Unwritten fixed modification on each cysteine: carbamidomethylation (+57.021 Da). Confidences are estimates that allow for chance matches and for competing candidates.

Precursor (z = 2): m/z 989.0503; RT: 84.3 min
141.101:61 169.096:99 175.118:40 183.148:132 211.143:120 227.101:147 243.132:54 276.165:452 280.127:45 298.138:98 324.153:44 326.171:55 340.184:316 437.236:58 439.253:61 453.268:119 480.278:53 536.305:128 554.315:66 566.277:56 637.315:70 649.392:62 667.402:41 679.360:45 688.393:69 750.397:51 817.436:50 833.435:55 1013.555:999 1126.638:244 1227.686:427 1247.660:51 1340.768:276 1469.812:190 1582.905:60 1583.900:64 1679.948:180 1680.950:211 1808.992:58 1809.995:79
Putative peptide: APEPLELTLPVELLADTR
Conf.: 99%
Chemical formula: C89H149N21O29
Calculated mass: 1976.0830 Da
Bonds covered: 12 of 17
Protein: BPI fold-containing family B member 2 (BPIFB2, Q8N4F0)
Protein's organism: Homo sapiens
Precursor neutral mass: 1976.086 Da
Residues the ladder does not order: A1-P2, P10-V11, L13-D16
Labelled peaks: 1013.555 is y9; 276.165 is y2; 1227.686 is y11; 340.184 is internal EPL; 1340.768 is y12; 1126.638 is y10; 1680.950 is y15 iso1; 1469.812 is y13; 1679.948 is y15; 227.101 is internal PE; 183.148 is internal PL-CO; 211.143 is internal PL; 453.268 is internal PLEL; 169.096 is b2; 298.138 is b3; 1809.995 is y16 iso1; 637.315 is b6; 688.393 is y6; 554.315 is internal PLELT; 1583.900 is y14 iso1; 141.101 is a2; 439.253 is internal LPVE; 1582.905 is y14; 1808.992 is y16; 437.236 is internal PEPL; 566.277 is internal PEPLE; 326.171 is internal PVE; 833.435 is b8-H2O; 243.132 is internal LE; 750.397 is b7; 817.436 is y7; 679.360 is internal PEPLEL; 280.127 is b3-H2O; 324.153 is internal PEP; 667.402 is internal PLELTL; 175.118 is y1

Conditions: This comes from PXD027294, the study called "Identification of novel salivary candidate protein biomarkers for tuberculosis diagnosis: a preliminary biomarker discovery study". Source organism: Homo sapiens. Salivary proteins methanol/chloroform precipitated, FASP trypsin digestion, C18 desalting; nanoLC C18 (60 min 6-40% acetonitrile gradient) on Q Exactive Orbitrap, top-10 data-dependent acquisition, positive mode. Sample details: material: saliva. Cleavage enzyme: trypsin. Mass spectrometer: Q Exactive. Fragmentation method: HCD.